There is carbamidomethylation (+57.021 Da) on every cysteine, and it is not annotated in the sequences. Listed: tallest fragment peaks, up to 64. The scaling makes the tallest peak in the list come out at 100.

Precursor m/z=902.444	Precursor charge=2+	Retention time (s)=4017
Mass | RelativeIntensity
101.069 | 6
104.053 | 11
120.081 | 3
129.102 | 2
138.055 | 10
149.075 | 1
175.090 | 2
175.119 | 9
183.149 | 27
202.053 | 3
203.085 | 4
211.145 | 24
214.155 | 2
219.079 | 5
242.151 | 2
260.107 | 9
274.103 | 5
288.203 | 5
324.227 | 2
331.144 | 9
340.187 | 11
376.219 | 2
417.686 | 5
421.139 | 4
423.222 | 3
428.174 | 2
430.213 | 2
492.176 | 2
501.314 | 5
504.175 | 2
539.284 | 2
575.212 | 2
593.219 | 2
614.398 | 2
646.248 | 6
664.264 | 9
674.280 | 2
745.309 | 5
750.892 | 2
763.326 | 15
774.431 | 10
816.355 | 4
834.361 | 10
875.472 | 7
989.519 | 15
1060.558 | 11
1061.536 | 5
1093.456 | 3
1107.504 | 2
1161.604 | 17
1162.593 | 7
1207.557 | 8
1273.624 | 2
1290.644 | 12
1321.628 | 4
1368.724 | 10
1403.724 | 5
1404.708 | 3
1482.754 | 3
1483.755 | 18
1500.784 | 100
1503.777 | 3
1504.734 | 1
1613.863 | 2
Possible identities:
  TGDPLLTSAFDFYGATK - good
Mods: none
Chemical formula: C83H122N18O27
Monoisotopic mass: 1802.8727 Da
From protein: NAD-dependent epimerase/dehydratase domain-containing protein (TPE_1111, S5ZM07)
Order not fixed by the main ion series: T1-D3, P4-L6, T7-F12, G14-K17
Labelled peaks: 1207.557 [y11] | 274.103 [b3] | 120.081 [Imm-F] | 376.219 [y4] | 539.284 [y5] | 129.102 [y1-H2O]
Probable second peptide in the scan: AM[Oxidation]SDATAVAMQIPLETANTCLNVLR [z=3] - 175.119 [y1] | 219.079 [b2] | 288.203 [y2] | 421.139 [b4] | 492.176 [b5] | 501.314 [y4] | 593.219 [b6] | 614.398 [y5] | 664.264 [b7] | 763.326 [b8] | 774.431 [y6] | 834.361 [b9] | 875.472 [y7] | 989.519 [y8] | 1060.558 [y9] | 1161.604 [y10] | 1290.644 [y11] | 1403.724 [y12] | 1500.784 [y13] | 1613.863 [y14]

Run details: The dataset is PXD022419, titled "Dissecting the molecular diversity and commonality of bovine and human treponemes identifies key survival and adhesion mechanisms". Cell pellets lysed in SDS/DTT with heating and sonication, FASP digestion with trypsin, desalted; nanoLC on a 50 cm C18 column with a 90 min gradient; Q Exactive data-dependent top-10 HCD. Peptides were produced with trypsin as the protease. What were the spectra measured on? Q Exactive.